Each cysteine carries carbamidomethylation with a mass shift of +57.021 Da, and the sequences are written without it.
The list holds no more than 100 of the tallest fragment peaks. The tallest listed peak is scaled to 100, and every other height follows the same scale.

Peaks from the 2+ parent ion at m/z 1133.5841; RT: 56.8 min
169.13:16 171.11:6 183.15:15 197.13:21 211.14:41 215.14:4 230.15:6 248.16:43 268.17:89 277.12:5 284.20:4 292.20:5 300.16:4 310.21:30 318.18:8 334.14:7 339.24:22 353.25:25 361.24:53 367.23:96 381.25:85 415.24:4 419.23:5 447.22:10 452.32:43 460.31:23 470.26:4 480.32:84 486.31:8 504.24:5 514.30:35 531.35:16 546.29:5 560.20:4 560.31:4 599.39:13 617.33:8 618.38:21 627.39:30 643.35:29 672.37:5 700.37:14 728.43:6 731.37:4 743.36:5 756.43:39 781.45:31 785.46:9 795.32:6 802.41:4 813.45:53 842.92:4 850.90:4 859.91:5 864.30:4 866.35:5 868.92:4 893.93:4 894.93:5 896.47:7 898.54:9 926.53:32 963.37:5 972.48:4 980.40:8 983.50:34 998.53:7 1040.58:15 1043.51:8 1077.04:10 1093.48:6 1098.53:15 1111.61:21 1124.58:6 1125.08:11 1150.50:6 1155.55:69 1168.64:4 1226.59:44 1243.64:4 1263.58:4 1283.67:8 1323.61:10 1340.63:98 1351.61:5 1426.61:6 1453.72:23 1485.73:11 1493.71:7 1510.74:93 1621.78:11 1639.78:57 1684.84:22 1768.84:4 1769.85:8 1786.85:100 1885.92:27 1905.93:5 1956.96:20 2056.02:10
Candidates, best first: {"IPVAVFEGINAGDSDYSAVITK": "99%"}
Mods: none
Calculated mass: 2265.1529 Da
Explained intensity: 89%
Bond coverage: 20 of 21
From protein: ABC-type transporter, periplasmic component: HAAT family (livK1, Q0K8G3)
Residues: 192-213
Taxon: Cupriavidus necator
Precursor neutral mass: 2265.154 Da
Order not fixed by the main ion series: T21-K22
Peak labels: 169.13 = PV-CO internal | 171.11 = VA internal | 183.15 = a2 | 197.13 = PV internal | 211.14 = b2 | 215.14 = IT internal | 230.15 = y2-H2O | 248.16 = y2 | 268.17 = PVA internal | 277.12 = FE internal | 284.20 = AVI internal | 292.20 = b3-H2O | 300.16 = EGI internal | 310.21 = b3 | 318.18 = AVF internal | 334.14 = FEG internal | 353.25 = a4 | 361.24 = y3 | 367.23 = PVAV internal | 381.25 = b4 | 447.22 = AVFE internal | 452.32 = a5 | 460.31 = y4 | 480.32 = b5 | 514.30 = PVAVF internal | 531.35 = y5 | 599.39 = a6 | 618.38 = y6 | 627.39 = b6 | 643.35 = PVAVFE internal | 728.43 = a7 | 756.43 = b7 | 781.45 = y7 | 785.46 = a8 | 813.45 = b8 | 893.93 = y17(2+) | 896.47 = y8 | 898.54 = a9 | 926.53 = b9 | 983.50 = y9 | 1040.58 = b10 | 1077.04 = y21(2+) | 1098.53 = y10 | 1111.61 = b11 | 1124.58 = p-H2O(2+) | 1125.08 = p-NH3(2+) | 1155.55 = y11 | 1168.64 = b12 | 1226.59 = y12 | 1283.67 = b13 | 1323.61 = y13-NH3 | 1340.63 = y13 | 1453.72 = y14 | 1485.73 = b15 | 1493.71 = y15-NH3 | 1510.74 = y15 | 1621.78 = y16-H2O | 1639.78 = y16 | 1768.84 = y17-H2O | 1769.85 = y17-H2O+i | 1786.85 = y17 | 1885.92 = y18 | 1905.93 = b19 | 1956.96 = y19 | 2056.02 = y20

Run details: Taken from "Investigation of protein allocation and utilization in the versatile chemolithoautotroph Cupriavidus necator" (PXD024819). Sample from Cupriavidus necator H16. The sample: strain: H16 (DSM 428); genome: GCA_000009285.2; material: whole cells; setting: chemostat steady state; medium: minimal medium, ammonium limitation (fructose carbon source); dilution rate: 0.20 per hour. The peptides come from proteins digested with trypsin. Instrument: Q Exactive HF, HCD.